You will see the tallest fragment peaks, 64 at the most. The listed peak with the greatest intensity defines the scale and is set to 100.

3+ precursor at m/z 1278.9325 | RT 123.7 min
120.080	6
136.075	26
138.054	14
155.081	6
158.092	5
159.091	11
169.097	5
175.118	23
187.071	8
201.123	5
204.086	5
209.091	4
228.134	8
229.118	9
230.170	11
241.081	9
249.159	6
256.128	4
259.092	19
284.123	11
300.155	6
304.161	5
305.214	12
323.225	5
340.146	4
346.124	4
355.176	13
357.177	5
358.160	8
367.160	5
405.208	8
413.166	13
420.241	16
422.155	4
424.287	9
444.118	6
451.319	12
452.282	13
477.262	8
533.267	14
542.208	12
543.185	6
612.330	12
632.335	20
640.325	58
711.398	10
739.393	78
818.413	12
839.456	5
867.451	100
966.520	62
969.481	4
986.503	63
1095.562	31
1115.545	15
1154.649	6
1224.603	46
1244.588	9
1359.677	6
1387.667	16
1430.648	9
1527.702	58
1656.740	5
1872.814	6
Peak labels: 175.118 -> y1 +R; 304.161 -> y2 +E; 405.208 -> y3 +T; 533.267 -> y4 +Q; 632.335 -> y5 +V; 818.413 -> y6 +W; 986.503 -> y8 +PA; 1115.545 -> y9 +E; 1244.588 -> y10 +E; 1430.648 -> y12 +GE; 1527.702 -> y13 +P; 1656.740 -> y14 +E; 1872.814 -> y16 +SE; 420.241 -> b1 +(+304.21)-D; 477.262 -> b2 +G; 640.325 -> b3 +Y; 739.393 -> b4 +V; 867.451 -> b5 +Q; 966.520 -> b6 +V; 1095.562 -> b7 +E; 1224.603 -> b8 +E; 1387.667 -> b9 +Y; 158.092 -> y1-NH3; 969.481 -> y8-NH3; 612.330 -> a3; 711.398 -> a4; 839.456 -> a5; 1359.677 -> a9; 155.081 -> internal PG; 169.097 -> internal PA; 187.071 -> internal AD; 201.123 -> internal VE-CO; 228.134 -> internal VQ; 229.118 -> internal VE; 241.081 -> internal EE-H2O; 259.092 -> internal EE; 284.123 -> internal EPG; 300.155 -> internal IAD; 346.124 -> internal SEE; 355.176 -> internal PAW; 357.177 -> internal QVE; 358.160 -> internal VEE; 413.166 -> internal EEPG; 422.155 -> internal EEY; 542.208 -> internal PGEEE; 136.075 -> imm Y; 159.091 -> imm W; 305.214 -> whole tag
Match: (+304.21)-DGYVQVEEYIADLYSEEPGEEEPAWVQTER [99%]
Molecular formula: C164[13C]7H249N37[15N]2O61 | Mass error: +0.0 ppm | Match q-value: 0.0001 | Protein: Reticulocalbin-3 (Rcn3, Q8BH97)

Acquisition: Sample: Mus musculus. Sample conditions: material: chondrocytes; extract: total protein (unenriched); fraction: 10. The peptides result from digestion with trypsin. MS/MS acquired on Orbitrap Fusion Lumos.